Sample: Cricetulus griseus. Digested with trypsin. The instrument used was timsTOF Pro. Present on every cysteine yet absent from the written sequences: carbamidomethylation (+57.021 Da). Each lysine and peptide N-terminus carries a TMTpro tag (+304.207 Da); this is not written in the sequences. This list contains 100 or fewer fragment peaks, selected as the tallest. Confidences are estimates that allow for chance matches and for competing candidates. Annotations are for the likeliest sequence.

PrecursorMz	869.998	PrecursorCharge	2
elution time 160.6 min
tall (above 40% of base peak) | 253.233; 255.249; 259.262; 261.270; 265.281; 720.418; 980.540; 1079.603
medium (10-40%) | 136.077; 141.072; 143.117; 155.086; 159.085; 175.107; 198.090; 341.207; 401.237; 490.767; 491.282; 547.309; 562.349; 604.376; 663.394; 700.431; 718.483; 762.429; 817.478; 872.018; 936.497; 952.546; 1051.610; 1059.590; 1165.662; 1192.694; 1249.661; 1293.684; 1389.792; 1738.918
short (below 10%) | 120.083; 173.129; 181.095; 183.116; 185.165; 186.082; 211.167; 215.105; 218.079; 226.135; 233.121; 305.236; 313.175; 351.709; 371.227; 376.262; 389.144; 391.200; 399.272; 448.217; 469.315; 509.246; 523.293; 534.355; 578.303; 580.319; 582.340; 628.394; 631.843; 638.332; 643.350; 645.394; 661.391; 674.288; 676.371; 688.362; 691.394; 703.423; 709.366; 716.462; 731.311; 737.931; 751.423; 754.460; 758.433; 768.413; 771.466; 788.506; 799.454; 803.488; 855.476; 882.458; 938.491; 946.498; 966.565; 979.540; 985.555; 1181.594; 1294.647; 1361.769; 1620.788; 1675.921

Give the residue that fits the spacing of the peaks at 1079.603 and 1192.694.
The two peaks differ by 113.091; this matches leucine or isoleucine (L/I), residue mass 113.084.

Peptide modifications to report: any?
No, nothing to report.

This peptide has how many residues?
15 residues in total.

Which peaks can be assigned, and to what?
1079.603: b8
720.418: b5
980.540: b7
952.546: a7
663.394: b4
1192.694: b9
136.077: imm Y
1389.792: b12-H2O
562.349: b3
817.478: b6
1051.610: a8
547.309: y6
534.355: a3
645.394: b4-H2O
799.454: b6-H2O
371.227: y4-H2O

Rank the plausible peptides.
* TGVTGPYVLGTGLSL	almost certain, 99%